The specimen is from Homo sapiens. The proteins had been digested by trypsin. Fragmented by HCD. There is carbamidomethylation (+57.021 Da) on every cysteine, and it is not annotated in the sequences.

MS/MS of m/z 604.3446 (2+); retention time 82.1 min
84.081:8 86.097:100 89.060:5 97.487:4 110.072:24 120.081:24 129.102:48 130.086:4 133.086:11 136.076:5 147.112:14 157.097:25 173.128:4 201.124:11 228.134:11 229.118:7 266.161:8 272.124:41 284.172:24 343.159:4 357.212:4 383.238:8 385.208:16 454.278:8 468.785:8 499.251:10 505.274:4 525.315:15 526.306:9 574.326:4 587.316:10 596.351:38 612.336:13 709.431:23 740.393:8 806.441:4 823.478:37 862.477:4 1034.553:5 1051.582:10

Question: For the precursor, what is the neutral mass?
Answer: 1206.675 Da, obtained as 2 × (m/z − 1.00728).

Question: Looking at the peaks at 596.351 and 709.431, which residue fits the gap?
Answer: The gap comes to 113.080. The residue that fits is leucine or isoleucine (L/I), residue mass 113.084.

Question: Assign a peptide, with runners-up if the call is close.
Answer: (carb)-LDLNLAAAVHK [99%]

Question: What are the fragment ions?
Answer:
  147.112 y(1)
  284.172 y(2)
  383.238 y(3)
  454.278 y(4)
  525.315 y(5)
  596.351 y(6)
  709.431 y(7)
  823.478 y(8)
  468.785 y(9)++
  1051.582 y(10)
  157.097 b(1)
  272.124 b(2)
  385.208 b(3)
  499.251 b(4)
  612.336 b(5)
  130.086 y(1)-NH3
  266.161 y(2)-H2O
  1034.553 y(10)-NH3
  129.102 a(1)
  357.212 a(3)
  201.124 DL-CO internal
  228.134 LN internal
  229.118 DL internal
  343.159 DLN internal
  84.081 imm. K-NH3
  86.097 imm. L/I
  110.072 imm. H

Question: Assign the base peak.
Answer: The ion imm. L/I accounts for m/z 86.097: the immonium ion of leucine or isoleucine.

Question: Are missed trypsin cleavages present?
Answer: None.